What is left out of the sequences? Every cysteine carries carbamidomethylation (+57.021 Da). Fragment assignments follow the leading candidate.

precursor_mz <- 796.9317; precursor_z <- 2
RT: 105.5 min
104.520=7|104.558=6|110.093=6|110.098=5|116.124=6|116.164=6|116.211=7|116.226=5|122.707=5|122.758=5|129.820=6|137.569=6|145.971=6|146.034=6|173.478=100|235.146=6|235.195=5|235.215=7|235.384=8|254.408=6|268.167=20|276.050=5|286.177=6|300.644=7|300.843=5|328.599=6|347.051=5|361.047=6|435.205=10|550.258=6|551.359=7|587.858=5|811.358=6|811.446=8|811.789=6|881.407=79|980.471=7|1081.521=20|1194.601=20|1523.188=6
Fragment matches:
y4: 435.205
y8: 881.407
y9 +V: 980.471
y10 +T: 1081.521
y11 +L: 1194.601
b3 +LAT: 286.177
b3-H2O: 268.167
Interpretation: LATLLTVPFMACGAK [very likely, 90%]
Calculated monoisotopic mass: 1591.8466 Da | Matched intensity: 36% | Backbone bonds with an ion: 6 of 14 | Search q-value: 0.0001 | Precursor neutral mass: 1591.849 Da | Stretches of unproven order: L1-T3, P8-A11, C12-K15

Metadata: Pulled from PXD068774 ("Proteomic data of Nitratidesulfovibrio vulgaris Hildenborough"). Sample from Nitratidesulfovibrio vulgaris str. Hildenborough. The sample: strain: Hildenborough DSM 644; material: whole cell pellet; treatment: no sulfamethoxazole; dose: 0 µM; medium: hydrogen, acetate, sulfate; time: day 31, late stationary phase; extract: tryptic digest of crude extract. The enzyme used for digestion was trypsin. Instrument = Orbitrap Fusion; fragmentation = HCD.